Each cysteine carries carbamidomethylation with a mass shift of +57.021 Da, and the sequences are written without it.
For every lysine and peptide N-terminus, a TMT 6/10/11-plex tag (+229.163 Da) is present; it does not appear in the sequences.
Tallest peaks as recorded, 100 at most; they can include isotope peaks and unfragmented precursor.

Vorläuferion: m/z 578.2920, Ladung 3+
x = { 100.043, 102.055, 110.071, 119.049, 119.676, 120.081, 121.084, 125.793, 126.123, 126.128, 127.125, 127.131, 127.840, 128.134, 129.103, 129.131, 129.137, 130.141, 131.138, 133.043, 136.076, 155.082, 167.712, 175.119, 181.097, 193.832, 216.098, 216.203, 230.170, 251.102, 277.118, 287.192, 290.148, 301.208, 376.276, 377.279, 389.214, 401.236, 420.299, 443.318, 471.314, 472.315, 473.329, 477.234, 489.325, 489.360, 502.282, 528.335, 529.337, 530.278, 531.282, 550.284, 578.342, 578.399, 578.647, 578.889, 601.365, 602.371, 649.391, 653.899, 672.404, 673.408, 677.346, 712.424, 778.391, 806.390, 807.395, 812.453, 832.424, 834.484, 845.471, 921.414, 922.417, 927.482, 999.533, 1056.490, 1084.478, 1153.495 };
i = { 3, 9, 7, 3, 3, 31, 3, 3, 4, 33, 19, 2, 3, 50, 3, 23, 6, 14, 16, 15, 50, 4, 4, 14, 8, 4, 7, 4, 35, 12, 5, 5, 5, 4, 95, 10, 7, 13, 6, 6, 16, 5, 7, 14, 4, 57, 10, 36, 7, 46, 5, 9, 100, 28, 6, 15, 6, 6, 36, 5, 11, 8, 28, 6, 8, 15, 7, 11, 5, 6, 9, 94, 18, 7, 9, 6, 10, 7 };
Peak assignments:
* 376.276 = y1 +K
* 489.360 = y2 +L
* 649.391 = y3 +C
* 812.453 = y4 +Y
* 927.482 = y5 +D
* 287.192 = b1 +G
* 401.236 = b2 +N
* 530.278 = b3 +E
* 677.346 = b4 +F
* 806.390 = b5 +E
* 921.414 = b6 +D
* 1084.478 = b7 +Y
* 502.282 = a3
* 778.391 = a5
* 1056.490 = a7
* 277.118 = int EF
* 102.055 = immonium E
* 120.081 = immonium F
* 133.043 = immonium C(cam)
* 136.076 = immonium Y
* 230.170 = tag ion
* 126.123 = reporter ion
* 126.128 = reporter ion
* 127.125 = reporter ion
* 127.131 = reporter ion
* 128.134 = reporter ion
* 129.131 = reporter ion
* 129.137 = reporter ion
* 130.141 = reporter ion
* 131.138 = reporter ion
* 121.084 = immonium F isotope
* 377.279 = y1 isotope
* 531.282 = b3 isotope
* 807.395 = b5 isotope
* 922.417 = b6 isotope
Assignment: GNEFEDYCLK, 99%
Modifications: only the fixed ones
Molecular formula: C71[13C]8H119N15[15N]2O24S
Monoisotopic mass: 1731.8544 Da
Precursor error: -0.1 ppm
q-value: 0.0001
Source protein: RNA helicase (DDX6, A0ABI7XQP8)
Protein positions: 95-104
Observed mass: 1731.854 Da
Order not fixed by the main ion series: none

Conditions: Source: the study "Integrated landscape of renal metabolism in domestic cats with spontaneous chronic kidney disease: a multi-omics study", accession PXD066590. The sample under study is from Felis catus. Proteolysis: trypsin. Spectrometer: Orbitrap Fusion Lumos.